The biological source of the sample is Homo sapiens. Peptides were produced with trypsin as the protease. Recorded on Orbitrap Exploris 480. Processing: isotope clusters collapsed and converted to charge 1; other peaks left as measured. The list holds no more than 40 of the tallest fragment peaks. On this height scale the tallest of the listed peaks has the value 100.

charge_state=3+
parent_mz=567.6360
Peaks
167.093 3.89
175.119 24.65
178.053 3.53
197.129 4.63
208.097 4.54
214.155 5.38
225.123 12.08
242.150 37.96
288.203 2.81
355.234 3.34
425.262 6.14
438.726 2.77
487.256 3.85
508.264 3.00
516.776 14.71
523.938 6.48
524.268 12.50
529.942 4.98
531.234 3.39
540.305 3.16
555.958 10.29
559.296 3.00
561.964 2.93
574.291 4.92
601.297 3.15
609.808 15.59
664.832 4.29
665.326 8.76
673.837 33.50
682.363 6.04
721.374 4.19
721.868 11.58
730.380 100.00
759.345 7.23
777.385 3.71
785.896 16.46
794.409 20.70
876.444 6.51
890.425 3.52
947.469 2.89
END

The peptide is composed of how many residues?
The peptide is 13 residues long.

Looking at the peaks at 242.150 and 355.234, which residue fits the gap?
The interval measures 113.084 and matches leucine or isoleucine (L/I), residue mass 113.084.

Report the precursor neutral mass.
M = (m/z − 1.00728) × 3 = 1699.886 Da.

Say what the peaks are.
175.119 is y1 | 214.155 is a2 | 225.123 is b2-NH3 | 242.150 is b2 | 288.203 is y2 | 355.234 is b3 | 425.262 is y3 | 438.726 is y6 2+ | 487.256 is y11 3+ | 508.264 is y7-NH3 2+ | 516.776 is y7 2+ | 529.942 is y12 3+ | 561.964 is precursor-NH3 3+ | 601.297 is y9-NH3 2+ | 609.808 is y9 2+ | 664.832 is y10-H2O 2+ | 673.837 is y10 2+ | 682.363 is y5 | 721.374 is y11-H2O 2+ | 721.868 is y11-NH3 2+ | 730.380 is y11 2+ | 785.896 is y12-NH3 2+ | 794.409 is y12 2+ | 876.444 is y6

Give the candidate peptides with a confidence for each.
LQLQADRH[+57.0215]QEHIR
Confidence in the match: fairly high, 85%